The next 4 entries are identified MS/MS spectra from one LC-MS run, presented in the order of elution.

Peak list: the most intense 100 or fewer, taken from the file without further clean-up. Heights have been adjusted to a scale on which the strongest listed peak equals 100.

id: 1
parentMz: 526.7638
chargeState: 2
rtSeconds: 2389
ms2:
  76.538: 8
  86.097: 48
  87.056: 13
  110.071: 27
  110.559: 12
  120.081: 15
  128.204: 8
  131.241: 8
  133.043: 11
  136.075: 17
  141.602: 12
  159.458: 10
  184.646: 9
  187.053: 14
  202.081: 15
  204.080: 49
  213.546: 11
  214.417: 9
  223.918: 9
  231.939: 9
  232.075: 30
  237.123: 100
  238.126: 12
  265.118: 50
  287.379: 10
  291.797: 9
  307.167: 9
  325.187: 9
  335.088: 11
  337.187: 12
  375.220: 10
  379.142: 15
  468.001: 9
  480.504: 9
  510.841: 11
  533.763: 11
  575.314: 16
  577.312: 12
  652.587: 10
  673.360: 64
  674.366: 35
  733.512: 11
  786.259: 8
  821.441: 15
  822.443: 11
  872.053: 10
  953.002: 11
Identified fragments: L/I immonium = 86.097, N immonium = 87.056, F immonium = 120.081, a1 = 133.043, a2 = 204.080, b2 = 232.075, b3 = 379.142, y5 = 575.314, y7 = 821.441, y7 13C = 822.443
Best candidate: C(cam)AFVSNLNK (highly likely)
Calculated mass: 1051.5121 Da
Precursor neutral mass: 1051.513 Da

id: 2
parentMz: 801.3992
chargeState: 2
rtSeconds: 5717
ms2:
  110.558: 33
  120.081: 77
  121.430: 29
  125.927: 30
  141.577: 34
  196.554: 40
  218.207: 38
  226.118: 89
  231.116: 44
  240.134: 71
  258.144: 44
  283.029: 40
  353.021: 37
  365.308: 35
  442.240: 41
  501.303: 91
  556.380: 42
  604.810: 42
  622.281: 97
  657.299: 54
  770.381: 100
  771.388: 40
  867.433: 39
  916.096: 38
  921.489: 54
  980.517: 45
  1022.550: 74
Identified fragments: F immonium = 120.081, y6 = 622.281, b5 = 657.299, b6 = 770.381, b6 13C = 771.388, b7 = 867.433, b8 = 980.517
Best candidate: YLHENIPIPQGSFS (highly likely)
Calculated mass: 1600.7886 Da
Precursor neutral mass: 1600.784 Da

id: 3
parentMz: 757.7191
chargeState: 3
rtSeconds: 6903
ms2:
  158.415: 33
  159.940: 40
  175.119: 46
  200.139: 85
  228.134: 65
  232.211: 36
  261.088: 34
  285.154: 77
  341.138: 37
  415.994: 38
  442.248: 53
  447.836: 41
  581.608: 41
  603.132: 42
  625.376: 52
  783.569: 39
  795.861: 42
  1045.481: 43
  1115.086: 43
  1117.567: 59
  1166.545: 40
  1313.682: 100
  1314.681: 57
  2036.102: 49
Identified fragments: y1 = 175.119, a2 = 200.139, b2 = 228.134, internal ME = 261.088, b3 = 285.154, y5 = 625.376, y9 = 1117.567, y11 = 1313.682, y11 13C = 1314.681
Best candidate: NLGVVMENTPVTFEDVTIHR (highly likely)
Calculated mass: 2270.1365 Da
Precursor neutral mass: 2270.135 Da

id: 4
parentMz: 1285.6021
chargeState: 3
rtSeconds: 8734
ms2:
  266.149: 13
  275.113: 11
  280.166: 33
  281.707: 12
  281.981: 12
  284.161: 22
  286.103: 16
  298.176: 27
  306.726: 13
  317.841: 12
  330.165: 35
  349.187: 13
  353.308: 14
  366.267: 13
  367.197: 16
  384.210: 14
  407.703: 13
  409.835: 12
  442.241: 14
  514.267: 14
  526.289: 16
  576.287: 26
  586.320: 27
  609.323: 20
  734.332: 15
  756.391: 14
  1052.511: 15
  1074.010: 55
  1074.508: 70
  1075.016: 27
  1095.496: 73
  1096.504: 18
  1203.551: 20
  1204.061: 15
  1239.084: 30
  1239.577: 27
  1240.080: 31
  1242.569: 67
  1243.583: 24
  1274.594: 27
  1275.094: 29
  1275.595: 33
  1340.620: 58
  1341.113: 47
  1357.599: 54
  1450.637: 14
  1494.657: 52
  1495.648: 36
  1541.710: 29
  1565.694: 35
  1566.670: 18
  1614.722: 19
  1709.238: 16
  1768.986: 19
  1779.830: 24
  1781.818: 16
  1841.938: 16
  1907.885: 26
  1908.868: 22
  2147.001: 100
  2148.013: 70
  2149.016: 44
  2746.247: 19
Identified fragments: internal SPV-H2O = 266.149, internal PVT-H2O = 280.166, internal SPV = 284.161, internal PVT = 298.176, b3 = 330.165, b5 = 526.289, y5 = 576.287, b6-H2O = 609.323, b7-H2O = 756.391, y20²⁺ = 1074.010, y20²⁺ 13C = 1074.508, y20²⁺ 13C2 = 1075.016, y9 = 1095.496, y9 13C = 1096.504, y22²⁺ = 1203.551, y22²⁺ 13C = 1204.061, y23²⁺ = 1239.084, y23²⁺ 13C = 1239.577, y23²⁺ 13C2 = 1240.080, y10 = 1242.569, y10 13C = 1243.583, y24²⁺ = 1274.594, y24²⁺ 13C = 1275.094, y24²⁺ 13C2 = 1275.595, y11 = 1357.599, y12 = 1494.657, y12 13C = 1495.648, y13 = 1565.694, y30²⁺ = 1614.722, y15 = 1779.830, y17 = 1907.885, y20 = 2147.001, y20 13C = 2148.013, y20 13C2 = 2149.016
Best candidate: LESPVTFSDSIMAAC(cam)VPAAGATLAHDFPC(cam)YVTGWGR (highly likely)
Calculated mass: 3853.7902 Da
Precursor neutral mass: 3853.784 Da

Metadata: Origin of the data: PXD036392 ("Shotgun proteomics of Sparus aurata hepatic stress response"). The origin of the sample is Sparus aurata. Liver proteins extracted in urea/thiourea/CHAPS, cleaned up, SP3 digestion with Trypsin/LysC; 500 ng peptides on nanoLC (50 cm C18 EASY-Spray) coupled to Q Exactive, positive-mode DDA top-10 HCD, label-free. Conditions of this sample: material: liver; trial: hypoxia; time: 48 h. The digest was prepared with trypsin. Instrument used: Q Exactive.